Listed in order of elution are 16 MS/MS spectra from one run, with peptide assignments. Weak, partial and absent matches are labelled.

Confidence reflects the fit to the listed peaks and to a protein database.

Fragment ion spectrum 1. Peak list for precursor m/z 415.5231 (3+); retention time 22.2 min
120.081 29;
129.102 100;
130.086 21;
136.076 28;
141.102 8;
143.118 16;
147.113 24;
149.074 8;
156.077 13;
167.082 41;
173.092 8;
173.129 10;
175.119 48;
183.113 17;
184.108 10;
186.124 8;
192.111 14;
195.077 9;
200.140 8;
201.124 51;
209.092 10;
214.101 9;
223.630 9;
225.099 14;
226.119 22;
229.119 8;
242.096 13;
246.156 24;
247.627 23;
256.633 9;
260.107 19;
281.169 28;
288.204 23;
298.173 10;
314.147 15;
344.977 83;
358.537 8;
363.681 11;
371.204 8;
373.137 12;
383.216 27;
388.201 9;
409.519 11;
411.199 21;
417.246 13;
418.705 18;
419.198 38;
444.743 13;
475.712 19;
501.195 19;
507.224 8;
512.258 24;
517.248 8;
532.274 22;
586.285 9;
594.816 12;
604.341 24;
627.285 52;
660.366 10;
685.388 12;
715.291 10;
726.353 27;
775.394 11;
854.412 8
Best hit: QMMQVDEHAR
Probability: 99%
Interpreted peaks:
mz,ion
175.119,y1
192.111,y3++
242.096,b2-H2O
246.156,y2
247.627,y4-H2O++
256.633,y4++
260.107,b2
314.147,y5++
363.681,y6++
373.137,b3-H2O
383.216,y3
409.519,p-H2O+++
418.705,y7-H2O++
419.198,y7-NH3++
501.195,b4-H2O
512.258,y4
627.285,y5
715.291,b6-H2O
726.353,y6
854.412,y7

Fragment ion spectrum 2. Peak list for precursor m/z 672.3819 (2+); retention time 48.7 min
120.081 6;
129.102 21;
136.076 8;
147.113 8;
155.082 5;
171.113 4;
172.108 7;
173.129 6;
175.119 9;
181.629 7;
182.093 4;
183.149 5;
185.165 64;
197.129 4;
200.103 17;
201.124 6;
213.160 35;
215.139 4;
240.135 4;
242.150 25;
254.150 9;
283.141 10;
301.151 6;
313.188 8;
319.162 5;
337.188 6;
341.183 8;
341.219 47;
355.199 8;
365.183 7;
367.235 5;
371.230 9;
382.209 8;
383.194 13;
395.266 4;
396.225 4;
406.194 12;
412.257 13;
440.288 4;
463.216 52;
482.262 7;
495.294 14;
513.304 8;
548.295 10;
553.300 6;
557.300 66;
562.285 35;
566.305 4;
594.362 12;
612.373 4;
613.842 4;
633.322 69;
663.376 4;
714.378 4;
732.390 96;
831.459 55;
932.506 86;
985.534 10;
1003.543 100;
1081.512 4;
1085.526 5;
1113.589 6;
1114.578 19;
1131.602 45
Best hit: VLQATVVAVGSGS[+27.9949]K
Probability: 85%
Interpreted peaks:
mz,ion
129.102,y1-H2O
147.113,y1
171.113,int(VA)
172.108,int(QA-CO)
173.129,int(TV-CO)
185.165,a2
200.103,int(QA)
201.124,int(TV)
213.160,b2
242.150,int(LQ)
301.151,y3-H2O
313.188,int(LQA)
319.162,y3
341.219,b3
371.230,int(ATVV)
406.194,y4
412.257,b4
463.216,y5
495.294,b5-H2O
513.304,b5
557.300,y12-H2O++
562.285,y6
566.305,y12++
594.362,b6-H2O
612.373,b6
613.842,y13-H2O++
633.322,y7
663.376,p-H2O++
714.378,y8-H2O
732.390,y8
831.459,y9
932.506,y10
985.534,y11-H2O
1003.543,y11
1113.589,y12-H2O
1114.578,y12-NH3
1131.602,y12

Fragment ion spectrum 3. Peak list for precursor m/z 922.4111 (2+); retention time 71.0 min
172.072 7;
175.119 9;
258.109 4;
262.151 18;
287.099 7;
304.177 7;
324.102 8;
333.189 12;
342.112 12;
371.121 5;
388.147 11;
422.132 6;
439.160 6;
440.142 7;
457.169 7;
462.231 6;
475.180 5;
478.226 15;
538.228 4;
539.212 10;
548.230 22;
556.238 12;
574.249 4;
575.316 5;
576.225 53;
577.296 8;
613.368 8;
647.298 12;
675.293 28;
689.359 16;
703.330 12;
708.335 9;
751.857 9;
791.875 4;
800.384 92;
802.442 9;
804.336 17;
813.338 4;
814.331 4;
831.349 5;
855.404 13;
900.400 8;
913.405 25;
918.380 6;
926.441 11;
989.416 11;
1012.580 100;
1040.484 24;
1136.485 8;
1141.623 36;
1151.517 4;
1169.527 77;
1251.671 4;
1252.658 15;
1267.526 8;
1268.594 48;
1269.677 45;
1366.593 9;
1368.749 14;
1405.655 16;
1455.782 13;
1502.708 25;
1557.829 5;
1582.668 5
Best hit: C[+39.9949]TPPHVENAFMVSESR
Probability: 75%
Interpreted peaks:
mz,ion
175.119,y1
262.151,y2
324.102,b3-H2O
342.112,b3
478.226,y4
548.230,a5
576.225,b5
577.296,y5
647.298,a6
675.293,b6
703.330,y12++
708.335,y6
751.857,y13++
791.875,y14-NH3++
800.384,y14++
804.336,b7
855.404,y7
913.405,p-H2O++
918.380,b8
926.441,y8
989.416,b9
1040.484,y9
1136.485,b10
1151.517,y10-H2O
1169.527,y10
1267.526,b11
1268.594,y11
1366.593,b12
1405.655,y12
1502.708,y13
1582.668,b14

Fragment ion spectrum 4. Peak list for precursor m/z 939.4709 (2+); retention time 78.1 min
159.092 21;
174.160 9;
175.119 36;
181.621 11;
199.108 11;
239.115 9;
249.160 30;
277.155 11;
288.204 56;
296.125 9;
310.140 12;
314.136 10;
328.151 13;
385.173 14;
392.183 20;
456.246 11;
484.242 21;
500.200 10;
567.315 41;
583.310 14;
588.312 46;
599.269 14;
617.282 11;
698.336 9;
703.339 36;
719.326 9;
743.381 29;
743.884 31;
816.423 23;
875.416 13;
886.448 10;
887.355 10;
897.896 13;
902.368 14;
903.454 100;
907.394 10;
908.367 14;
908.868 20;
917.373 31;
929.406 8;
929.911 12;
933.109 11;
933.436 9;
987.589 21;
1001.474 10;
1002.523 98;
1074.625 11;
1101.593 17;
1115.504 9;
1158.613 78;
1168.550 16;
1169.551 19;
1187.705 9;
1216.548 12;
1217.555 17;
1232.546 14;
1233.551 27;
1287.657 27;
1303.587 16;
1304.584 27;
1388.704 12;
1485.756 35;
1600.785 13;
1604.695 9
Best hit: LYDPTEGVVSIDGQDIR selected as M+1
Probability: 99%
Interpreted peaks:
mz,ion
175.119,y1
199.108,int(PT)
249.160,a2
277.155,b2
288.204,y2
296.125,int(DPT-H2O)
310.140,int(PTE-H2O)
314.136,int(DPT)
328.151,int(PTE)
385.173,int(PTEG)
392.183,b3
484.242,int(PTEGV)
583.310,int(PTEGVV)
588.312,y5
703.339,y6
719.326,b6
743.381,y14++
743.884,y14++ M+1
816.423,y7
875.416,b8
903.454,y8
1002.523,y9
1101.593,y10
1158.613,y11
1287.657,y12
1388.704,y13
1485.756,y14
1600.785,y15

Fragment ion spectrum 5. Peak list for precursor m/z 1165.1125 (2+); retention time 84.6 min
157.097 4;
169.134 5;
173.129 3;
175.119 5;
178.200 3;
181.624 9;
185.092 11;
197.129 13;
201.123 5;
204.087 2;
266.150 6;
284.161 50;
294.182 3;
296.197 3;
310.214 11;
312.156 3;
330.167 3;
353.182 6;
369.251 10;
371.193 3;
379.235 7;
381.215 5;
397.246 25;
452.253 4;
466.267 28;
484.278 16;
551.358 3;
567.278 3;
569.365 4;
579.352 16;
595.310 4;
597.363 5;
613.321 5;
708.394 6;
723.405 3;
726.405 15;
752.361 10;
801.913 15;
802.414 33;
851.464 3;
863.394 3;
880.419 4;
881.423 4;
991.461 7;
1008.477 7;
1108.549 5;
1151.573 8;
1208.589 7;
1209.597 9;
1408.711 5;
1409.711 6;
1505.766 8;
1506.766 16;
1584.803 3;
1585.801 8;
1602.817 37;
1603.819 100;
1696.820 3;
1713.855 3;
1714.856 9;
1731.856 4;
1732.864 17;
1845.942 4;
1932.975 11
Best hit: SPVISIEPPSLTVQQGQDASFK selected as M+1
Probability: 99%
Interpreted peaks:
mz,ion
157.097,a2
169.134,int(PV-CO)
173.129,int(IS-CO)
185.092,b2
197.129,int(PV)
201.123,int(IS)
266.150,b3-H2O
284.161,b3
294.182,y2
310.214,int(PVI)
312.156,int(SIE-H2O)
330.167,int(SIE)
369.251,a4
379.235,b4-H2O
381.215,y3
397.246,b4
452.253,y4
466.267,b5-H2O
484.278,b5
567.278,y5
569.365,a6
579.352,b6-H2O
597.363,b6
708.394,b7-H2O
726.405,b7
752.361,y7
801.913,y15++
802.414,y15++ M+1
863.394,y8-NH3
880.419,y8
881.423,y8 M+1
1008.477,y9
1208.589,y11
1209.597,y11 M+1
1408.711,y13
1409.711,y13 M+1
1505.766,y14
1506.766,y14 M+1
1584.803,y15-H2O
1585.801,y15-NH3
1602.817,y15
1603.819,y15 M+1
1713.855,y16-H2O
1714.856,y16-H2O M+1
1731.856,y16
1732.864,y16 M+1

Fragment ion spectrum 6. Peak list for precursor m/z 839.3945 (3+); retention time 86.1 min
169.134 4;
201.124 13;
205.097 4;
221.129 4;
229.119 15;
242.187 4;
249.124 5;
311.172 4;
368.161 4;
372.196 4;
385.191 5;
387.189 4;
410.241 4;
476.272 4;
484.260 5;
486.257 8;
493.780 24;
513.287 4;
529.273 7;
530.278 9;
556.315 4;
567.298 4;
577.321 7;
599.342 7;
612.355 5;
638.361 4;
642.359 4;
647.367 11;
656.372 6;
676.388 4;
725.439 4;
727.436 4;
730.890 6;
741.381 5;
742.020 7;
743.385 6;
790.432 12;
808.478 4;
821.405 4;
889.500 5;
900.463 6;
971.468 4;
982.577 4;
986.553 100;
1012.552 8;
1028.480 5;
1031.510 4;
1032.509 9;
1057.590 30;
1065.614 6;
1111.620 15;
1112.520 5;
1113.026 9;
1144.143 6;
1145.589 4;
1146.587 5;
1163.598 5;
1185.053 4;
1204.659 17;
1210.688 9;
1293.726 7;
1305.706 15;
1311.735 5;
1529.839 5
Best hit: FGSPADNWWRPEPTMPPTSWR selected as M+1
Probability: 55%
Interpreted peaks:
mz,ion
205.097,b2
372.196,y6++
742.020,y18+++
743.385,y6
1028.480,y16++
1112.520,y18++
1113.026,y18++ M+1

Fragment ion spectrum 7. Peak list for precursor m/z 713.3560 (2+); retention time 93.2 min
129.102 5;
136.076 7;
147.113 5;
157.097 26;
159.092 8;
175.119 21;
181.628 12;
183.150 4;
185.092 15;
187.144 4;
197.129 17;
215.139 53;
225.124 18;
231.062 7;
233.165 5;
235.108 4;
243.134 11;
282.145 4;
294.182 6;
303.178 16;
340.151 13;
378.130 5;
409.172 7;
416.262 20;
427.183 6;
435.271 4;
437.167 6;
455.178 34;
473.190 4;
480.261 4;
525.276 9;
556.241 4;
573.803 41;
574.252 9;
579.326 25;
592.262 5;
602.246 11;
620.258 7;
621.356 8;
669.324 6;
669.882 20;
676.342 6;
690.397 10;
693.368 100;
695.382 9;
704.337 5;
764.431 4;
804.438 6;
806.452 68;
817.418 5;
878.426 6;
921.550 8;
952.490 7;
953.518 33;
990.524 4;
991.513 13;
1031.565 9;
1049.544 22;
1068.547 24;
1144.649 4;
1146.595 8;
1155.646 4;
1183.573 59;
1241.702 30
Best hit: ELN[+0.9840]DFINYLQR
Probability: 99%
Interpreted peaks:
mz,ion
136.076,Imm-Y
175.119,y1
215.139,a2
225.124,b2-H2O
231.062,int(N[+0.9840]D)
243.134,b2
303.178,y2
340.151,b3-H2O
378.130,int(N[+0.9840]DF)
416.262,y3
455.178,b4-H2O
473.190,b4
579.326,y4
592.262,a5
602.246,b5-H2O
620.258,b5
676.342,y5-NH3
693.368,y5
806.452,y6
953.518,y7
1068.547,y8
1183.573,y9

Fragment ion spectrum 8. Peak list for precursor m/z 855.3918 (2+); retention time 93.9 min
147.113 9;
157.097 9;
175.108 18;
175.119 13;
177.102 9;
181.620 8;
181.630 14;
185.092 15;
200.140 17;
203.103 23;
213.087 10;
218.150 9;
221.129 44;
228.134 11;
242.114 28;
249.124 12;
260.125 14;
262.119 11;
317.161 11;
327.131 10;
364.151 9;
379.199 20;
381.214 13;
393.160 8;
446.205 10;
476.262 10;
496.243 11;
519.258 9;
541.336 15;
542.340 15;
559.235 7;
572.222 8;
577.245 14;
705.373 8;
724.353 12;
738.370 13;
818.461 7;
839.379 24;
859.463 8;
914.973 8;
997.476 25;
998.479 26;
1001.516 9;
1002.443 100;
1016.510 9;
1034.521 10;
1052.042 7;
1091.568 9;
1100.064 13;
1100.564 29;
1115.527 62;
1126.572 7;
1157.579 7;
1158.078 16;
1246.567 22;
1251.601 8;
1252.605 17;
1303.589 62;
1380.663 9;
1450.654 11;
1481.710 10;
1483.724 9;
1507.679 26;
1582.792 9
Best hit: TTGFGMIYDS[+27.9949]LDYAK
Probability: 90%
Interpreted peaks:
mz,ion
147.113,y1
175.108,a2
185.092,b2-H2O
200.140,y2-H2O
203.103,b2
218.150,y2
242.114,b3-H2O
260.125,b3
262.119,int(GFG)
381.214,y3
393.160,int(GFGM)
446.205,b5-H2O
496.243,y4
577.245,b6-H2O
724.353,y6
839.379,y7
1002.443,y8
1115.527,y9
1246.567,y10
1303.589,y11
1450.654,y12
1507.679,y13

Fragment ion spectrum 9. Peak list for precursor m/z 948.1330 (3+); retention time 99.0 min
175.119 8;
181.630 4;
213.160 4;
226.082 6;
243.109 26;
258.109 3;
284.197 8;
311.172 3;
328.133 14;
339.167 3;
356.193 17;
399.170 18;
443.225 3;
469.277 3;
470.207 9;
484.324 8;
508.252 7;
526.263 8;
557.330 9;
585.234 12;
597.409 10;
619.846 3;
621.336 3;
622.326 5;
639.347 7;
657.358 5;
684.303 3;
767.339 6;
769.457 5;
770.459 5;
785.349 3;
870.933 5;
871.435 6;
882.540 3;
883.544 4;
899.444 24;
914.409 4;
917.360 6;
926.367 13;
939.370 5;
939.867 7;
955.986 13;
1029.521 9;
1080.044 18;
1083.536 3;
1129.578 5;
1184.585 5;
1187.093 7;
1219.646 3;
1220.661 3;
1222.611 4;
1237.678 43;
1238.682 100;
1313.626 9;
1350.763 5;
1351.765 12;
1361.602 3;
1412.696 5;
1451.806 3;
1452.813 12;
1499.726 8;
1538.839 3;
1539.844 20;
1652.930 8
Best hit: C[+39.9949]LAAADVTFIGPDTHAIQAMGDKIESK
Probability: 35%
Interpreted peaks:
mz,ion
258.109,int(AAD)
328.133,b3
399.170,b4
470.207,b5
585.234,b6
684.303,b7
767.339,b8-H2O
785.349,b8
870.933,y16++
871.435,y16++ M+1
899.444,y17++
914.409,b9-H2O
955.986,y18++
1029.521,y19++
1080.044,y20++
1129.578,y21++
1187.093,y22++
1219.646,y11
1222.611,y23++

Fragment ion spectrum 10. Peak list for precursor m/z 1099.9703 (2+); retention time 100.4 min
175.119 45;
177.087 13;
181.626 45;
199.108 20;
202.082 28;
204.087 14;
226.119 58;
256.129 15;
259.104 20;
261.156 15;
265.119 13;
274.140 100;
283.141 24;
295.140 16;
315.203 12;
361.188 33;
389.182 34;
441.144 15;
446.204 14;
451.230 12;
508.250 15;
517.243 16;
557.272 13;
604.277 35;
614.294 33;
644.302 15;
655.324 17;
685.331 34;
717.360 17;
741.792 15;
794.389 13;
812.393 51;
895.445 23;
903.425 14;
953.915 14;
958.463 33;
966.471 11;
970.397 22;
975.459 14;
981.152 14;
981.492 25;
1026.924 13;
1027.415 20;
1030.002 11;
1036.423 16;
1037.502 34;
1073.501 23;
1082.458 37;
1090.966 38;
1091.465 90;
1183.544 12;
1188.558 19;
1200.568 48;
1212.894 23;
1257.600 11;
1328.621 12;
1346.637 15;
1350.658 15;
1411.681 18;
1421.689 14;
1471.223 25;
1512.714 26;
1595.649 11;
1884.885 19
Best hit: EYFGGFGEVESIELPMDNK plus a calcium ion in place of two protons (+37.947 Da), site not determined
Probability: 40%
Interpreted peaks:
mz,ion
261.156,y2
265.119,a2
604.277,y5
717.360,y6
953.915,y17++
1090.966,p-H2O++
1091.465,p-NH3++
1257.600,y11-NH3
1595.649,b14

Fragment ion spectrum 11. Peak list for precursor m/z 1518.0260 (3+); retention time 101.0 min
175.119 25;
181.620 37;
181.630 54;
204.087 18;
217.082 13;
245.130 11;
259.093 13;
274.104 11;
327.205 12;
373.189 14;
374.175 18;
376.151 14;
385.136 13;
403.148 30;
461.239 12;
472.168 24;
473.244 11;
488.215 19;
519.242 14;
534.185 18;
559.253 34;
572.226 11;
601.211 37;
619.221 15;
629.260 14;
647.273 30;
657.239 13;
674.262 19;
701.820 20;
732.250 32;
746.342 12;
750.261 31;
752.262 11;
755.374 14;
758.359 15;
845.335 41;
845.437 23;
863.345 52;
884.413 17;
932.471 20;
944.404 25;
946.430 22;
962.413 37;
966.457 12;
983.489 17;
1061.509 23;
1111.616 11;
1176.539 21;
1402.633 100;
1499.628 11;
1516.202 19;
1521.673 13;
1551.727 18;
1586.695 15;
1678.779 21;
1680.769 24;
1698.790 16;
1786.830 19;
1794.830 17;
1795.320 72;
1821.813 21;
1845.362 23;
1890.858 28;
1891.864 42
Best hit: SESGEEMLVPFQDAPVEVEEN[+0.9840]TELPDYLPEDESPTKEQDK selected as M+1
Probability: 50%
Other candidates: SESGEEMLVPFQDAPVEVEENTELPDYLPEDESPTKEQDK selected as M+2 [40%]
A deamidated peptide is hard to tell from a heavier isotope of the unmodified one.
Interpreted peaks under the best match:
mz,ion
217.082,b2
245.130,int(ML)
259.093,int(EE)
274.104,int(ESG)
327.205,int(PTK)
373.189,int(PFQ)
374.175,int(EML)
376.151,int(PDY)
403.148,int(ESGE)
472.168,b5-H2O
473.244,int(EMLV)
488.215,int(PFQD)
519.242,y4
559.253,int(PFQDA)
601.211,b6-H2O
619.221,b6
701.820,y12++
732.250,b7-H2O
750.261,b7
758.359,y13++
845.335,b8-H2O
845.437,y7
863.345,b8
932.471,y8
944.404,b9-H2O
962.413,b9
1061.509,y9
1176.539,y10
1402.633,y12
1516.202,y26++
1551.727,y27++
1678.779,y14
1795.320,y31++
1890.858,y16
1891.864,y16 M+1

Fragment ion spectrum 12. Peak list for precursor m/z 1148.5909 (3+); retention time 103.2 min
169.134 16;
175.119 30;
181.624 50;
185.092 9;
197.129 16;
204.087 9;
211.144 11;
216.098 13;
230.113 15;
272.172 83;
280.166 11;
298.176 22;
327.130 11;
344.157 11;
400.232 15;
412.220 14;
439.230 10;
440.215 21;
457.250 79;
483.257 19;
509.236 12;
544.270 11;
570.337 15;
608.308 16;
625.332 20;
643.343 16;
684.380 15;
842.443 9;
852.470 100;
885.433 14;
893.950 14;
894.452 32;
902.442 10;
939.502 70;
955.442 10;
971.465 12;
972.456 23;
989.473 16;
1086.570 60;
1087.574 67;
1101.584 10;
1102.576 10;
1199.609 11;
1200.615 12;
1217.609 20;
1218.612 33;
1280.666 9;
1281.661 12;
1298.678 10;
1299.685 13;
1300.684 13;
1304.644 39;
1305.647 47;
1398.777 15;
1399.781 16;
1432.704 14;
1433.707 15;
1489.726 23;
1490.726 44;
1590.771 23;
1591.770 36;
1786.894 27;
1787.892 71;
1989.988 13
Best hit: QTNISVMQSPLVGVTTPVTGQSMFSPANIGQPR selected as M+1
Probability: 99%
Interpreted peaks:
mz,ion
169.134,int(PV-CO)
175.119,y1
185.092,int(SP)
197.129,int(PV)
211.144,int(PL)
216.098,int(TN)
230.113,b2
272.172,y2
280.166,int(SPL-H2O)
298.176,int(SPL)
327.130,b3-NH3
344.157,b3
400.232,y3
439.230,b4-H2O
440.215,b4-NH3
457.250,y4
483.257,int(PVTGQ)
544.270,b5
570.337,y5
625.332,b6-H2O
643.343,b6
684.380,y6
852.470,y8
885.433,y17-NH3++
893.950,y17++
894.452,y17++ M+1
902.442,b8
939.502,y9
971.465,b9-H2O
989.473,b9
1086.570,y10
1087.574,y10 M+1
1199.609,b11
1200.615,b11 M+1
1217.609,y11
1218.612,y11 M+1
1280.666,b12-H2O
1281.661,b12-NH3
1298.678,b12
1299.685,b12 M+1
1300.684,b12 M+2
1304.644,y12
1305.647,y12 M+1
1432.704,y13
1433.707,y13 M+1
1489.726,y14
1490.726,y14 M+1
1590.771,y15
1591.770,y15 M+1
1786.894,y17
1787.892,y17 M+1

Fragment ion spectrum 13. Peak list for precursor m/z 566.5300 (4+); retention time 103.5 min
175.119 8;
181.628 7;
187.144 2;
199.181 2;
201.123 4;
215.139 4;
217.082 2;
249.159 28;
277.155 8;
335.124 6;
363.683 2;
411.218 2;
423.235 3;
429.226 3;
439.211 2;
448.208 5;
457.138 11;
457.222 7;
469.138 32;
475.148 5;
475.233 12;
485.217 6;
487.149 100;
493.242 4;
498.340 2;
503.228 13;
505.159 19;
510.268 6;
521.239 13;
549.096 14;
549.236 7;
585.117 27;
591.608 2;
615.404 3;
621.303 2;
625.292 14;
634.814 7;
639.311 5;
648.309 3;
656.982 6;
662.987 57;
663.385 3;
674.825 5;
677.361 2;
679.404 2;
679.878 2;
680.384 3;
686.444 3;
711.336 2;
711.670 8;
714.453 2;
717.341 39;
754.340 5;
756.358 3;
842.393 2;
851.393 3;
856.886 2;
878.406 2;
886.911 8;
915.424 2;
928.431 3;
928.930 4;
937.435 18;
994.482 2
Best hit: IYLTADNLVLNLQDESFTR and a calcium ion in place of two protons (+37.947 Da), position not fixed by the fragments
Probability: 90%
Interpreted peaks:
mz,ion
175.119,y1
249.159,a2
277.155,b2
423.235,y3
493.242,y4-NH3
510.268,y4
621.303,y5-H2O
639.311,y5
754.340,y6
842.393,y14-H2O++
851.393,y14++
878.406,y15-NH3++
886.911,y15++
928.431,y16-H2O++
928.930,y16-NH3++
937.435,y16++

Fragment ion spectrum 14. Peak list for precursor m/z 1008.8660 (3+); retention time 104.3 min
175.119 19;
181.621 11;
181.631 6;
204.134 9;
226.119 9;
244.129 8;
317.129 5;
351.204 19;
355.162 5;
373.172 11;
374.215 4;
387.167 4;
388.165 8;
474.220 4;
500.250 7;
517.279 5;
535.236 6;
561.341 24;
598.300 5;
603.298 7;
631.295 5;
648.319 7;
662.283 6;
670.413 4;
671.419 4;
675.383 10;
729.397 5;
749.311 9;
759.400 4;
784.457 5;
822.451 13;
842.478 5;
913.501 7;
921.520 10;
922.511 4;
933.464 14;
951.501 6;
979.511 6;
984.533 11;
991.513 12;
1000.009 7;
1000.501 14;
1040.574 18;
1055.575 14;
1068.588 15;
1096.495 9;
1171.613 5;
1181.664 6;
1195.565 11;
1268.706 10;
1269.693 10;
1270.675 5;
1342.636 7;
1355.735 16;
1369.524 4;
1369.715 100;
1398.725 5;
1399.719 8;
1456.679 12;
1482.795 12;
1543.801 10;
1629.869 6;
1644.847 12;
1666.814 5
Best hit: SFQGPVLIGSAQGGVNIEDVAAENPEAILK selected as M+1
Probability: 90%
Interpreted peaks:
mz,ion
598.300,b6-H2O
670.413,y6
671.419,y6 M+1
729.397,b7
784.457,y7
842.478,b8
913.501,y8
984.533,y9
1055.575,y10

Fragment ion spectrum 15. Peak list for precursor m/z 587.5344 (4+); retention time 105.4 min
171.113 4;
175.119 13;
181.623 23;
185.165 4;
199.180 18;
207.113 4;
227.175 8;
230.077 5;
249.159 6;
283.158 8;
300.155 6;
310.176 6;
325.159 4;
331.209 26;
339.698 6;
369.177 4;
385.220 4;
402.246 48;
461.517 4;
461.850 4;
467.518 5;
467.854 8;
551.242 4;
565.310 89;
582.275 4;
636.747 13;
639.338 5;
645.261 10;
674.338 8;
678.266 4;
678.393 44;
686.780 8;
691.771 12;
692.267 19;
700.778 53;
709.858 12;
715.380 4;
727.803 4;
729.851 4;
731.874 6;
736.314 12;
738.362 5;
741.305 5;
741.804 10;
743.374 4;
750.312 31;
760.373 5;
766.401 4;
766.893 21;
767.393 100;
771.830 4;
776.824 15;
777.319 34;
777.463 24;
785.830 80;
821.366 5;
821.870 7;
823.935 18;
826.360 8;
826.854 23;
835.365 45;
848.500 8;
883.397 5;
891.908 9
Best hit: QGQYSPMAIEEQVAVIYAGVR and a calcium ion in place of two protons (+37.947 Da), position not fixed by the fragments
Probability: 40%
Interpreted peaks:
mz,ion
175.119,y1
283.158,y5++
331.209,y3
339.698,y6++
385.220,y4-NH3
402.246,y4
565.310,y5
678.393,y6
777.463,y7
848.500,y8

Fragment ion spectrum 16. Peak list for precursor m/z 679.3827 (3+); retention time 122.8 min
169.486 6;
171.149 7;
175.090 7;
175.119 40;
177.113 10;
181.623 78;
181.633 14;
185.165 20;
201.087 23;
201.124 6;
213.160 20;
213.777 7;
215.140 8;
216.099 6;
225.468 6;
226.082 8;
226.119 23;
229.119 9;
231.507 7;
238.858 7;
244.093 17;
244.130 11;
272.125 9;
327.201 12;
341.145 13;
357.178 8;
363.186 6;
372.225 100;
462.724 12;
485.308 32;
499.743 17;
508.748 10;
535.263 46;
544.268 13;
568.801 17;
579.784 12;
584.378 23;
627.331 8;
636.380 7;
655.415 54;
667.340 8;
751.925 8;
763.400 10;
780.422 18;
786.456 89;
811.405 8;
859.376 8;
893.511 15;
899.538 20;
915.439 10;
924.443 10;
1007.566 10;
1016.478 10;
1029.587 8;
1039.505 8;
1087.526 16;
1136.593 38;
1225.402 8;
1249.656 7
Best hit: LVNPDQLLNEIMAVLPQK selected as M+1
Probability: 99%
Interpreted peaks:
mz,ion
185.165,a2
213.160,b2
216.099,int(DQ-CO)
226.119,int(PQ)
244.093,int(DQ)
327.201,b3
341.145,int(PDQ)
357.178,int(DQL)
372.225,y3
485.308,y4
584.378,y5
655.415,y6
667.340,b6
763.400,b7-NH3
780.422,b7
786.456,y7
893.511,b8
899.538,y8
1136.593,b10

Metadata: Sample: Cricetulus griseus. Digestion protease: trypsin. Mass spectrometer: Orbitrap Eclipse. Fragmentation method: HCD.